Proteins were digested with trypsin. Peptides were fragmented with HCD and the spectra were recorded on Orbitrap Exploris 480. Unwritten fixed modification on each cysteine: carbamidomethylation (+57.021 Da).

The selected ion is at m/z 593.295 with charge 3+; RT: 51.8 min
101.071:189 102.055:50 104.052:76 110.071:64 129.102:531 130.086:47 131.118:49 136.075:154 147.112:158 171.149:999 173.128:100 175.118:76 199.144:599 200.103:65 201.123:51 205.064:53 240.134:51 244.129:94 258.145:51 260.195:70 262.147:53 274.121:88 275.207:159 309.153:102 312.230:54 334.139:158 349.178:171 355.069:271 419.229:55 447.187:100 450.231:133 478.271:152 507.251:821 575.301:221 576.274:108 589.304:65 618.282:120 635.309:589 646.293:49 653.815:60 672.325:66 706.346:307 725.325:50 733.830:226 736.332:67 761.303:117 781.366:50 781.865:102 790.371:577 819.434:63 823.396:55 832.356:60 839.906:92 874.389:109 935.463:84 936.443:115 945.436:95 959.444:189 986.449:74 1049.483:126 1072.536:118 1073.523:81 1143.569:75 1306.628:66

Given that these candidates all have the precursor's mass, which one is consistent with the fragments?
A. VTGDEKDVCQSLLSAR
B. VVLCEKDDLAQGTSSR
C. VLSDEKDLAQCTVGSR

B, that is, VVLCEKDDLAQGTSSR. Ion types: b and y; matched: 4 for A, 19 for B and 3 for C.

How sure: firm
Assignments: 175.12 y1, 262.15 y2, 349.18 y3, 450.23 y4, 507.25 y5, 635.31 y6, 706.35 y7, 819.43 y8, 1049.48 y10, 1306.63 y12, 653.82 y12++, 733.83 y13++, 790.37 y14++, 839.91 y15++, 199.14 b2, 312.23 b3, 959.44 b8, 1072.54 b9, 1143.57 b10, 618.28 y6-NH3, 309.15 y6-H2O++, 725.33 y13-NH3++, 781.37 y14-H2O++, 781.87 y14-NH3++, 171.15 a2, 200.10 int. AQ, 240.13 int. EK-H2O, 244.13 int. KD, 258.15 int. EK, 274.12 int. LC, 101.07 immonium Q, 102.06 immonium E